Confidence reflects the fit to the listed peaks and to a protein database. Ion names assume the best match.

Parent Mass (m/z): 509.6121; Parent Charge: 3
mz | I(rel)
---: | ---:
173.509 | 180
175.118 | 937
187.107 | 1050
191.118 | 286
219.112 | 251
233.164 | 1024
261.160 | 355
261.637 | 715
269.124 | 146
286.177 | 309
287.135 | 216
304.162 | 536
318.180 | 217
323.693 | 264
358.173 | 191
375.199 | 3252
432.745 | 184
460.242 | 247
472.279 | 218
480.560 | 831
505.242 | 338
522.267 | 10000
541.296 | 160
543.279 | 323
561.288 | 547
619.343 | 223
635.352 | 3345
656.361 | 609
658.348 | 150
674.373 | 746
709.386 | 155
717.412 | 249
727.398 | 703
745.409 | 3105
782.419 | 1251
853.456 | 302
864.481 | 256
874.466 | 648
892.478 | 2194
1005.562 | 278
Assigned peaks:
- y1 +R, 175.118
- y2 +E, 304.162
- y3 +A, 375.199
- y4 +F, 522.267
- y4^2, 261.637
- y5 +L, 635.352
- y5^2, 318.180
- y6 +F, 782.419
- y7 +A, 853.456
- b4, 460.242
- b5 +T, 561.288
- b6 +L, 674.373
- b7 +A, 745.409
- b8 +F, 892.478
- b9 +L, 1005.562
- y2-NH3, 287.135
- y3-NH3, 358.173
- y4-NH3, 505.242
- b5-H2O, 543.279
- b6-H2O, 656.361
- b7-H2O, 727.398
- b8-H2O, 874.466
- a7, 717.412
- a8, 864.481
- SV internal, 187.107
- AF-CO internal, 191.118
- AF internal, 219.112
- FL-CO internal, 233.164
- FL internal, 261.160
- VK(cm) internal, 286.177
- K(cm)TLA internal, 472.279
Proposed sequence: SSVK(cm)TLAFLFAER - more likely than not, 70%

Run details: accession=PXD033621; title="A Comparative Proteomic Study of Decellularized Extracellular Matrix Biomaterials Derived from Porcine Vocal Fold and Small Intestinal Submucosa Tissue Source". The biological material was derived from Sus scrofa. Sample details: material: vocal fold; treatment: native (not decellularized). Peptides were produced with trypsin as the protease. Data acquired on Orbitrap Fusion.